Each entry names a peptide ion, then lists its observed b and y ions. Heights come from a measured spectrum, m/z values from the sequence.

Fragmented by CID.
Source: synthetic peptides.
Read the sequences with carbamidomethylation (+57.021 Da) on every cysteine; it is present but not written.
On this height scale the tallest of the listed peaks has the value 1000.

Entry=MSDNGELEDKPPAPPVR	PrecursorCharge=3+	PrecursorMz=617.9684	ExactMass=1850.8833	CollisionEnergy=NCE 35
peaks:
175.119 : 1 [y1];
186.124 : 4 [y3 2+];
219.080 : 26 [b2];
234.650 : 16 [y4 2+];
270.169 : 2 [y5 2+];
274.187 : 2 [y2];
318.695 : 27 [y6 2+];
334.107 : 13 [b3];
367.221 : 329 [y7 2+];
371.240 : 13 [y3];
431.269 : 72 [y8 2+];
448.150 : 19 [b4];
468.293 : 156 [y4];
488.782 : 84 [y9 2+];
505.171 : 22 [b5];
539.330 : 37 [y5];
553.304 : 106 [y10 2+];
560.235 : 8 [b10 2+];
608.761 : 71 [b11 2+];
609.846 : 152 [y11 2+];
634.214 : 18 [b6];
636.383 : 207 [y6];
657.288 : 2 [b12 2+];
674.367 : 62 [y12 2+];
692.806 : 28 [b13 2+];
702.878 : 185 [y13 2+];
733.436 : 156 [y7];
741.332 : 3 [b14 2+];
747.298 : 16 [b7];
759.899 : 178 [y14 2+];
817.413 : 676 [y15 2+];
839.393 : 9 [b16 2+];
860.929 : 1000 [y16 2+];
861.531 : 1000 [y8];
876.340 : 20 [b8];
976.557 : 6 [y9];
991.367 : 39 [b9];
1105.600 : 2 [y10];
1119.462 : 80 [b10];
1216.515 : 1 [b11];
1218.684 : 1 [y11];
1347.727 : 1 [y12];
1384.605 : 4 [b13]
END

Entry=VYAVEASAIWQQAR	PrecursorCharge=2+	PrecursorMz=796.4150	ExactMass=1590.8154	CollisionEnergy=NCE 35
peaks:
246.156 : 37 [y2];
263.139 : 35 [b2];
334.176 : 83 [b3];
374.215 : 216 [y3];
433.245 : 60 [b4];
480.257 : 4 [y8 2+];
502.273 : 422 [y4];
562.287 : 97 [b5];
580.296 : 15 [y10 2+];
629.831 : 49 [y11 2+];
633.324 : 195 [b6];
665.349 : 267 [y12 2+];
688.353 : 1000 [y5];
720.356 : 177 [b7];
791.393 : 1 [b8];
801.437 : 70 [y6];
872.474 : 236 [y7];
904.477 : 498 [b9];
959.506 : 342 [y8];
1030.543 : 194 [y9];
1090.557 : 283 [b10];
1159.585 : 206 [y10];
1218.615 : 127 [b11];
1258.654 : 40 [y11];
1329.691 : 35 [y12];
1346.674 : 90 [b12];
1417.711 : 133 [b13]
END

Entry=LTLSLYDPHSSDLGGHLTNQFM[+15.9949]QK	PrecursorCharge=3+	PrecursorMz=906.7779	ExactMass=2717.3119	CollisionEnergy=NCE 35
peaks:
275.171 : 18 [y2];
285.141 : 9 [y4 2+];
328.223 : 25 [b3];
349.171 : 27 [y5 2+];
406.192 : 15 [y6 2+];
415.255 : 217 [b4];
422.207 : 86 [y3];
456.716 : 71 [y7 2+];
513.258 : 49 [y8 2+];
520.774 : 34 [b9 2+];
528.339 : 226 [b5];
564.290 : 44 [b10 2+];
569.275 : 156 [y4];
581.787 : 80 [y9 2+];
610.298 : 133 [y10 2+];
638.809 : 186 [y11 2+];
665.320 : 47 [b12 2+];
691.403 : 172 [b6];
695.351 : 1000 [y12 2+];
697.334 : 75 [y5];
721.862 : 181 [b13 2+];
750.372 : 153 [b14 2+];
778.883 : 121 [b15 2+];
796.380 : 93 [y14 2+];
806.429 : 680 [b7];
811.377 : 175 [y6];
839.896 : 284 [y15 2+];
847.413 : 315 [b16 2+];
912.424 : 84 [y7];
1011.500 : 85 [b19 2+];
1025.508 : 286 [y8];
1040.541 : 86 [b9];
1127.573 : 47 [b10];
1149.063 : 93 [b21 2+];
1162.567 : 45 [y9];
1214.605 : 142 [b11];
1219.589 : 64 [y10];
1222.581 : 123 [b22 2+];
1276.610 : 123 [y11];
1286.610 : 56 [b23 2+];
1329.632 : 333 [b12];
1389.694 : 64 [y12];
1442.716 : 31 [b13];
1499.738 : 28 [b14];
1504.721 : 20 [y13];
1556.759 : 18 [b15];
1591.753 : 22 [y14]
END

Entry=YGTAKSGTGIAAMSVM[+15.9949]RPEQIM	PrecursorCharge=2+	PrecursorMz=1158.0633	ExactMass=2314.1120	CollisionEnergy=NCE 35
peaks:
391.201 : 29 [y3];
393.177 : 42 [b4];
521.272 : 153 [b5];
539.780 : 8 [b12 2+];
605.300 : 18 [b13 2+];
608.304 : 160 [b6];
617.296 : 213 [y5];
654.809 : 40 [y11 2+];
665.325 : 35 [b7];
690.328 : 52 [y12 2+];
698.350 : 39 [b15 2+];
766.373 : 336 [b8];
773.397 : 286 [y6];
775.380 : 31 [y14 2+];
823.394 : 138 [b9];
854.415 : 24 [y16 2+];
898.445 : 34 [b18 2+];
920.433 : 316 [y7];
936.479 : 469 [b10];
961.978 : 426 [y18 2+];
962.966 : 286 [b19 2+];
997.497 : 216 [y19 2+];
1007.516 : 392 [b11];
1019.501 : 425 [y8];
1026.996 : 223 [b20 2+];
1048.021 : 190 [y20 2+];
1076.532 : 277 [y21 2+];
1078.553 : 283 [b12];
1083.538 : 778 [b21 2+];
1106.533 : 475 [y9];
1209.593 : 271 [b13];
1237.574 : 516 [y10];
1296.625 : 125 [b14];
1308.611 : 664 [y11];
1379.648 : 1000 [y12];
1395.694 : 169 [b15];
1492.732 : 142 [y13];
1542.729 : 139 [b16];
1549.754 : 398 [y14];
1650.801 : 216 [y15];
1698.830 : 239 [b17];
1707.823 : 321 [y16];
1794.855 : 782 [y17];
1795.883 : 220 [b18];
1922.950 : 47 [y18];
1924.926 : 9 [b19]
END

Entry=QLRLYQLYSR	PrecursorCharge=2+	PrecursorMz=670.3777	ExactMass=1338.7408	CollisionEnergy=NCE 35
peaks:
242.150 : 44 [b2];
262.151 : 144 [y2];
333.682 : 10 [y5 2+];
337.703 : 22 [b5 2+];
398.251 : 238 [b3];
401.732 : 92 [b6 2+];
415.214 : 8 [y6 2+];
425.214 : 340 [y3];
458.274 : 100 [b7 2+];
511.335 : 108 [b4];
538.298 : 456 [y4];
549.806 : 333 [y8 2+];
583.322 : 64 [b9 2+];
606.348 : 332 [y9 2+];
666.357 : 50 [y5];
674.398 : 59 [b5];
802.457 : 393 [b6];
829.420 : 873 [y6];
915.541 : 654 [b7];
942.504 : 1000 [y7];
1078.604 : 493 [b8];
1098.605 : 22 [y8];
1165.636 : 469 [b9];
1211.690 : 9 [y9]
END

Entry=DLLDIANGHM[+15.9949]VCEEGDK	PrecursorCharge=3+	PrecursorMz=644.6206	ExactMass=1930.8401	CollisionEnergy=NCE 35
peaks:
224.606 : 3 [y4 2+];
229.118 : 107 [b2];
262.140 : 5 [y2];
289.127 : 9 [y5 2+];
319.161 : 4 [y3];
342.202 : 61 [b3];
369.142 : 13 [y6 2+];
418.676 : 46 [y7 2+];
448.204 : 12 [y4];
457.229 : 80 [b4];
475.241 : 10 [b9 2+];
492.194 : 14 [y8 2+];
548.758 : 33 [b10 2+];
560.724 : 31 [y9 2+];
570.313 : 119 [b5];
577.246 : 22 [y5];
589.234 : 57 [y10 2+];
598.292 : 23 [b11 2+];
678.308 : 10 [b12 2+];
681.774 : 410 [y12 2+];
737.277 : 49 [y6];
738.316 : 147 [y13 2+];
755.393 : 14 [b7];
795.830 : 733 [y14 2+];
807.350 : 18 [b14 2+];
812.415 : 14 [b8];
836.345 : 58 [y7];
852.372 : 1000 [y15 2+];
893.375 : 14 [b16 2+];
908.914 : 28 [y16 2+];
949.474 : 6 [b9];
983.381 : 7 [y8];
1096.509 : 12 [b10];
1120.440 : 2 [y9];
1195.578 : 1 [b11]
END

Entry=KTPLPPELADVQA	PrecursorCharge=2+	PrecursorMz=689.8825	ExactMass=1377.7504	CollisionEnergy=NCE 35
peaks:
218.114 : 59 [y2];
230.150 : 16 [b2];
317.182 : 29 [y3];
327.203 : 2 [b3];
432.209 : 17 [y4];
438.763 : 4 [b8 2+];
440.287 : 456 [b4];
474.282 : 2 [b9 2+];
503.246 : 38 [y5];
531.795 : 28 [b10 2+];
537.340 : 23 [b5];
581.329 : 153 [b11 2+];
616.330 : 40 [y6];
634.392 : 8 [b6];
645.359 : 631 [b12 2+];
745.373 : 17 [y7];
763.435 : 63 [b7];
842.425 : 54 [y8];
876.519 : 89 [b8];
939.478 : 1000 [y9];
947.556 : 119 [b9];
1052.562 : 6 [y10];
1062.583 : 123 [b10];
1149.615 : 76 [y11];
1161.651 : 586 [b11];
1250.663 : 4 [y12];
1289.710 : 1 [b12]
END

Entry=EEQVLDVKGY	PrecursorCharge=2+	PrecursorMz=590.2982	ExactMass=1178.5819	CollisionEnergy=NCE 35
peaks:
182.081 : 31 [y1];
239.103 : 122 [y2];
259.092 : 30 [b2];
291.150 : 1 [y5 2+];
347.692 : 6 [y6 2+];
367.198 : 495 [y3];
387.151 : 67 [b3];
397.226 : 2 [y7 2+];
461.256 : 77 [y8 2+];
466.266 : 327 [y4];
471.251 : 12 [b8 2+];
486.219 : 108 [b4];
499.761 : 25 [b9 2+];
525.777 : 5 [y9 2+];
581.293 : 1000 [y5];
599.304 : 65 [b5];
694.377 : 886 [y6];
714.330 : 60 [b6];
793.445 : 226 [y7];
813.399 : 158 [b7];
921.504 : 81 [y8];
941.494 : 54 [b8];
998.515 : 32 [b9];
1050.547 : 1 [y9]
END

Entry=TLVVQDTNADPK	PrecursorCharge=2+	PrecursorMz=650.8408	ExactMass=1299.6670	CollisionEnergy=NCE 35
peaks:
215.139 : 281 [b2];
244.166 : 459 [y2];
314.207 : 504 [b3];
323.164 : 37 [y6 2+];
359.193 : 327 [y3];
413.276 : 350 [b4];
430.230 : 168 [y4];
444.707 : 189 [y8 2+];
494.241 : 266 [y9 2+];
541.334 : 148 [b5];
543.775 : 723 [y10 2+];
544.273 : 465 [y5];
600.317 : 213 [y11 2+];
645.320 : 40 [y6];
656.361 : 26 [b6];
757.409 : 220 [b7];
760.347 : 648 [y7];
871.452 : 236 [b8];
888.406 : 1000 [y8];
942.489 : 200 [b9];
987.474 : 915 [y9];
1057.516 : 931 [b10];
1086.543 : 536 [y10];
1154.569 : 97 [b11];
1199.627 : 4 [y11]
END

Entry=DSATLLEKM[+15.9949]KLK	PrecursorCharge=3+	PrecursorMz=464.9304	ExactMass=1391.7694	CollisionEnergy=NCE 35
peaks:
147.113 : 11 [y1];
203.066 : 72 [b2];
260.197 : 11 [y2];
268.167 : 3 [y4 2+];
274.103 : 6 [b3];
332.215 : 28 [y5 2+];
375.151 : 13 [b4];
396.736 : 11 [y6 2+];
453.278 : 490 [y7 2+];
488.235 : 6 [b5];
503.250 : 7 [b9 2+];
509.820 : 95 [y8 2+];
535.327 : 11 [y4];
560.344 : 467 [y9 2+];
567.297 : 10 [b10 2+];
595.862 : 1000 [y10 2+];
601.319 : 20 [b6];
623.839 : 28 [b11 2+];
639.378 : 58 [y11 2+];
663.422 : 3 [y5];
730.362 : 5 [b7];
792.465 : 1 [y6];
905.549 : 1 [y7];
1005.492 : 1 [b9];
1246.671 : 1 [b11]
END

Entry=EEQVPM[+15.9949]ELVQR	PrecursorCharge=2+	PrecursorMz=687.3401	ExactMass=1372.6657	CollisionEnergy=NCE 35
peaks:
259.092 : 9 [b2];
303.178 : 33 [y2];
387.151 : 82 [b3];
396.208 : 2 [y6 2+];
402.246 : 40 [y3];
444.734 : 107 [y7 2+];
486.219 : 113 [b4];
494.268 : 19 [y8 2+];
515.330 : 29 [y4];
558.298 : 106 [y9 2+];
583.272 : 85 [b5];
622.819 : 44 [y10 2+];
644.373 : 30 [y5];
730.308 : 22 [b6];
791.408 : 78 [y6];
859.350 : 11 [b7];
888.461 : 1000 [y7];
972.434 : 21 [b8];
987.529 : 59 [y8];
1071.503 : 22 [b9];
1115.588 : 54 [y9];
1199.561 : 17 [b10]
END

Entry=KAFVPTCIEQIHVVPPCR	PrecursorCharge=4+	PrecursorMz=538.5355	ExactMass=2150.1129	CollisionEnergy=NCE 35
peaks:
168.078 : 4 [y2 2+];
174.108 : 4 [b3 2+];
175.119 : 57 [y1];
200.139 : 13 [b2];
265.131 : 142 [y4 2+];
272.168 : 49 [b5 2+];
288.822 : 21 [y7 3+];
314.665 : 27 [y5 2+];
322.692 : 148 [b6 2+];
335.150 : 20 [y2];
347.208 : 38 [b3];
364.200 : 42 [y6 2+];
369.203 : 34 [y9 3+];
402.707 : 101 [b7 2+];
412.217 : 86 [y10 3+];
432.202 : 140 [y3];
432.729 : 140 [y7 2+];
446.276 : 365 [b4];
449.912 : 35 [y11 3+];
459.249 : 175 [b8 2+];
475.583 : 141 [b12 3+];
489.271 : 245 [y8 2+];
503.255 : 388 [y12 3+];
508.606 : 179 [b13 3+];
523.771 : 330 [b9 2+];
529.255 : 779 [y4];
541.629 : 6 [b14 3+];
543.329 : 27 [b5];
553.300 : 117 [y9 2+];
569.289 : 246 [y14 3+];
587.800 : 105 [b10 2+];
602.311 : 93 [y15 3+];
606.331 : 77 [b16 3+];
617.822 : 878 [y10 2+];
628.324 : 247 [y5];
644.342 : 124 [b11 2+];
644.377 : 124 [b6];
651.334 : 54 [y16 3+];
659.674 : 75 [b17 3+];
674.364 : 1000 [y11 2+];
712.871 : 61 [b12 2+];
727.392 : 117 [y6];
754.379 : 337 [y12 2+];
762.406 : 397 [b13 2+];
804.407 : 135 [b7];
811.940 : 146 [b14 2+];
853.429 : 16 [y14 2+];
860.466 : 15 [b15 2+];
864.451 : 12 [y7];
902.964 : 3 [y15 2+];
917.491 : 18 [b8];
976.498 : 4 [y16 2+];
977.535 : 13 [y8];
1174.593 : 1 [b10]
END

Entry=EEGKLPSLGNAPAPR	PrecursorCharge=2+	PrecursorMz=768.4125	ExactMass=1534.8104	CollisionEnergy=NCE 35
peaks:
272.172 : 13 [y2];
316.114 : 7 [b3];
343.209 : 3 [y3];
398.227 : 2 [y8 2+];
440.262 : 45 [y4];
444.209 : 47 [b4];
456.245 : 2 [b9 2+];
490.270 : 12 [y10 2+];
511.299 : 57 [y5];
513.267 : 2 [b10 2+];
546.812 : 17 [y11 2+];
548.785 : 2 [b11 2+];
557.293 : 183 [b5];
597.312 : 1 [b12 2+];
610.859 : 26 [y12 2+];
625.342 : 15 [y6];
639.370 : 137 [y13 2+];
654.346 : 9 [b6];
681.357 : 4 [b14 2+];
682.363 : 95 [y7];
703.891 : 36 [y14 2+];
741.378 : 17 [b7];
795.447 : 22 [y8];
854.462 : 24 [b8];
882.479 : 25 [y9];
911.483 : 4 [b9];
979.532 : 1000 [y10];
1025.526 : 8 [b10];
1092.616 : 220 [y11];
1096.563 : 18 [b11];
1193.616 : 5 [b12];
1220.711 : 1 [y12];
1264.653 : 9 [b13];
1277.732 : 43 [y13];
1361.706 : 7 [b14];
1406.775 : 14 [y14]
END

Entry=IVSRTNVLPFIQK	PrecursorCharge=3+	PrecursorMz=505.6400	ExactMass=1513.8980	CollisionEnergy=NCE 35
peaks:
147.113 : 1 [y1];
213.160 : 78 [b2];
268.166 : 2 [y4 2+];
275.171 : 3 [y2];
279.174 : 1 [b5 2+];
300.192 : 1 [b3];
316.692 : 145 [y5 2+];
336.195 : 20 [b6 2+];
373.234 : 36 [y6 2+];
385.730 : 159 [b7 2+];
388.255 : 5 [y3];
422.768 : 4 [y7 2+];
442.272 : 431 [b8 2+];
456.293 : 5 [b4];
490.798 : 7 [b9 2+];
530.313 : 1 [y9 2+];
535.324 : 12 [y4];
557.341 : 2 [b5];
564.332 : 3 [b10 2+];
608.364 : 2 [y10 2+];
620.874 : 4 [b11 2+];
632.377 : 702 [y5];
651.880 : 1000 [y11 2+];
671.383 : 35 [b6];
684.904 : 9 [b12 2+];
701.414 : 115 [y12 2+];
745.461 : 48 [y6];
770.452 : 168 [b7];
844.529 : 4 [y7];
883.536 : 45 [b8];
958.572 : 1 [y8];
1059.620 : 1 [y9];
1127.657 : 1 [b10];
1240.741 : 1 [b11]
END